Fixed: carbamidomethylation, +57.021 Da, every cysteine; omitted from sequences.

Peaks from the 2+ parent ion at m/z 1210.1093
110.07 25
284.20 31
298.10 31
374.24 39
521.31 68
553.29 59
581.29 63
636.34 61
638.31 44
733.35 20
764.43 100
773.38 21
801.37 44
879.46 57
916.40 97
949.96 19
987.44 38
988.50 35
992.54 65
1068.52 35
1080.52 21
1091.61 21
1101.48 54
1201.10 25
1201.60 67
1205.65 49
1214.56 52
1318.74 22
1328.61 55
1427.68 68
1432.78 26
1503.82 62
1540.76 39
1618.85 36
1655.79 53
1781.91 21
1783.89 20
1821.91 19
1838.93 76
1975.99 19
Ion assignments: [(110.07, "immonium H"), (284.20, "b3"), (298.10, "internal CH"), (374.24, "y3"), (521.31, "y4"), (553.29, "a5"), (581.29, "b5"), (636.34, "y5"), (638.31, "b6"), (764.43, "y6"), (773.38, "a7"), (801.37, "b7"), (879.46, "y7"), (916.40, "b8"), (949.96, "b17++"), (987.44, "b9"), (988.50, "y17++"), (992.54, "y8"), (1068.52, "y18++"), (1080.52, "b19++"), (1091.61, "y9"), (1101.48, "b10"), (1201.10, "precursor-H2O++"), (1201.60, "precursor-NH3++"), (1205.65, "y10"), (1214.56, "b11"), (1318.74, "y11"), (1328.61, "b12"), (1427.68, "b13"), (1432.78, "y12"), (1503.82, "y13"), (1540.76, "b14"), (1618.85, "y14"), (1655.79, "b15"), (1781.91, "y15"), (1783.89, "b16"), (1821.91, "y16-NH3"), (1838.93, "y16"), (1975.99, "y17")]
Peptide candidates:
1. GLICHGYDANLNVLDKDFNLK [99%]
Modified residues: only the fixed ones; Calculated mass: 2418.2002 Da; Share of listed intensity explained: 99%; Backbone bonds with an ion: 17 of 20; Precursor neutral mass: 2418.204 Da; Order taken from the database: G1-I3, L20-K21

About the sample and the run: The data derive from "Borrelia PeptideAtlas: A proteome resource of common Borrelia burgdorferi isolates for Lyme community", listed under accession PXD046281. Taxonomy: Borreliella burgdorferi. Conditions of this sample: run type: fraction series; strain: B31-5A4; extract: total proteome, high pH reversed-phase fractionation; fraction: fraction 7.